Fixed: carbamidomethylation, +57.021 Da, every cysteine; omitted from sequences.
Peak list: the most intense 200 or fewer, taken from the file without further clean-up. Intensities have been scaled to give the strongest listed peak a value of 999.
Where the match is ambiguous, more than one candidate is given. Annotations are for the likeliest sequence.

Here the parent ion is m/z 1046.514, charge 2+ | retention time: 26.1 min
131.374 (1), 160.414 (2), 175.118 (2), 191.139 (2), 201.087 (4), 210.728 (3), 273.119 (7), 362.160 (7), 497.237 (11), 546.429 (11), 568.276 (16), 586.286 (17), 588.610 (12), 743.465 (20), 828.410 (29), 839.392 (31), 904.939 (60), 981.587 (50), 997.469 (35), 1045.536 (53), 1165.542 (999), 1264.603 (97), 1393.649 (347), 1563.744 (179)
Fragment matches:
* 1165.542 = y13
* 1393.649 = y15
* 1563.744 = y17
* 1264.603 = y14
* 997.469 = y11
* 839.392 = y9
* 828.410 = b9
* 586.286 = b7
* 568.276 = b7-H2O
* 273.119 = SGAG internal
* 201.087 = b2
* 175.118 = y1
Possible sequences:
1. AELSGAGIEVPASATGGSSSSTR: probable
Modifications: none | Backbone bonds with an ion: 9 of 22 | Protein: Uncharacterized protein (CHLRE_12g497350v5, A0A2K3D3G3) | Location: 589-611 | Species: Chlamydomonas reinhardtii | Neutral mass: 2091.013 Da | Order taken from the database: A1-E2, L3-A6, P11-A12, S13-A14, T15-T22

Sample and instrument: The biological material was derived from Chlamydomonas reinhardtii. The sample: material: cells, membrane-enriched pellet; treatment: control (UV-B blocked); time: 16 h; medium: High Salt Medium. Proteins were digested with trypsin. Spectra from Q Exactive HF.